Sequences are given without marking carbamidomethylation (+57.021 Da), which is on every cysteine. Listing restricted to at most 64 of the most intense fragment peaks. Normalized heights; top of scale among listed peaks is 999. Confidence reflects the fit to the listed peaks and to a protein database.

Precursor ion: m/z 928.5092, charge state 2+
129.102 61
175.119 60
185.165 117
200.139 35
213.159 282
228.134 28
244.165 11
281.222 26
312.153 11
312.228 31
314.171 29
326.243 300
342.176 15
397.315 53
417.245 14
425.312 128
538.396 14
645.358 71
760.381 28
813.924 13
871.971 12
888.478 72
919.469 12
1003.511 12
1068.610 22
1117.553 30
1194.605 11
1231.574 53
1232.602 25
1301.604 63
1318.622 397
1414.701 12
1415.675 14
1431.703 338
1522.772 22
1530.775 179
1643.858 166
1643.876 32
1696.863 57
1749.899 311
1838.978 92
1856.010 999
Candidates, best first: {"IVLVISNNDKDEVLER": "99%"}
Chemical formula: C80H138N22O28
Monoisotopic mass: 1855.0051 Da
Share of listed intensity explained: 79%
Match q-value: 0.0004
Organism: Nematostella vectensis
Order not fixed by the main ion series: S6-N7, E12-V13, L14-E15
Peak identities:
129.102 61 unknown
175.119 60 y1
185.165 117 a2
200.139 35 unknown
213.159 282 b2
228.134 28 unknown
244.165 11 unknown
281.222 26 unknown
312.153 11 unknown
312.228 31 internal VLV
314.171 29 unknown
326.243 300 b3
342.176 15 unknown
397.315 53 a4
417.245 14 y3
425.312 128 b4
538.396 14 b5
645.358 71 y5
760.381 28 y6
813.924 13 y14-NH3++
871.971 12 y15++
888.478 72 y7
919.469 12 unknown
1003.511 12 y8
1068.610 22 unknown
1117.553 30 y9
1194.605 11 unknown
1231.574 53 unknown
1232.602 25 unknown
1301.604 63 y11-NH3
1318.622 397 y11
1414.701 12 unknown
1415.675 14 unknown
1431.703 338 y12
1522.772 22 unknown
1530.775 179 y13
1643.858 166 y14
1643.876 32 unknown
1696.863 57 unknown
1749.899 311 unknown
1838.978 92 unknown
1856.010 999 precursor

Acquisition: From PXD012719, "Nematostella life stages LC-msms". The sample material stems from Nematostella vectensis. The digesting enzyme was trypsin. Instrument | Q Exactive. Note that fragments of known charge are reported as if singly charged.